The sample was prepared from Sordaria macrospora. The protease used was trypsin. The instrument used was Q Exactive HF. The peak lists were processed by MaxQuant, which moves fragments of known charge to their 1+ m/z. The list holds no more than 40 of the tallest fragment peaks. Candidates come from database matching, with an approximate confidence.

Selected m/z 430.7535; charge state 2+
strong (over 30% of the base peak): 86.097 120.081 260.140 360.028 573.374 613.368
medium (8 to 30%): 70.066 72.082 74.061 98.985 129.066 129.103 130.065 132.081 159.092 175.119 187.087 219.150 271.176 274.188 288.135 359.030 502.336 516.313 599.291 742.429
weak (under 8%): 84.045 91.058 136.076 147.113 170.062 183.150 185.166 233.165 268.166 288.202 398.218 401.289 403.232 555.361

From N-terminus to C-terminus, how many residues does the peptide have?
The peptide has 7 residues.

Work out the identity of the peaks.
a(1) (74.061); immonium L/I (86.097); immonium W (159.092); y(1) (175.119); a(2) (260.140); y(2)-NH3 (271.176); b(2) (288.135); y(2) (288.202); y(3) (401.289); y(4) (502.336); y(5)-H2O (555.361); y(5) (573.374); y(6)-NH3 (742.429)

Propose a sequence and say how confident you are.
TWATLIR, almost certain, 99%

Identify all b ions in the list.
b2.